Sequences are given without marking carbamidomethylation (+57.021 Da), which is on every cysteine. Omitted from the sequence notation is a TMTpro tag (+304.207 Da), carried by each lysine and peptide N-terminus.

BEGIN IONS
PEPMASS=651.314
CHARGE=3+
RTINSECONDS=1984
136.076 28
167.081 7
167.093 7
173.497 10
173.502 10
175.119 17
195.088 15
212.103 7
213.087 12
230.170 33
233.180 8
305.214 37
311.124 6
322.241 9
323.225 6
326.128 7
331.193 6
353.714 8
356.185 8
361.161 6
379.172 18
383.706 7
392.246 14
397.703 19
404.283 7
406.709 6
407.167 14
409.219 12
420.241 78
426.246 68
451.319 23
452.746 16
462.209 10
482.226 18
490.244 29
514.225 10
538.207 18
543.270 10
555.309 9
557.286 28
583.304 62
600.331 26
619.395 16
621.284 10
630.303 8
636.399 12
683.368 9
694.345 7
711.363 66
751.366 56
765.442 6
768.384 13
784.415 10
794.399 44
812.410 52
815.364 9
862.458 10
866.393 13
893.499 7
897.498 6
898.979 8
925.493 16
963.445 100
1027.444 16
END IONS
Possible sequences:
- DYQTLPDGHMPAM[Oxidation]R [0.98]
PTMs: oxidation on M13
Chemical formula: C77[13C]7H131N21[15N]2O26S2
Calculated mass: 1950.9253 Da
Taxon: Rattus norvegicus
Neutral mass: 1950.920 Da
Matched peaks: 136.076: Y immonium; 175.119: y1; 305.214: cleaved tag; 326.128: internal GHM; 392.246: a1; 407.167: internal PDGH; 420.241: b1; 426.246: y4-64; 482.226: y9-64^2; 490.244: y4; 514.225: y9^2; 538.207: internal PDGHM; 555.309: a2; 557.286: y5-64; 583.304: b2; 621.284: y5; 683.368: a3; 694.345: y6-64; 711.363: b3; 751.366: y7-64; 784.415: a4; 794.399: b4-18; 812.410: b4; 815.364: y7; 866.393: y8-64; 897.498: a5; 925.493: b5; 963.445: y9-64; 1027.444: y9

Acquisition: Organism: Rattus norvegicus. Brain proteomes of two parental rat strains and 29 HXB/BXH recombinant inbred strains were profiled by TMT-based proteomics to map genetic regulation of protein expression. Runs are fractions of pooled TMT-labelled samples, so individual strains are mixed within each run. Experimental condition: material: whole brain. The proteins were cleaved with trypsin. Acquired on Orbitrap Fusion with HCD.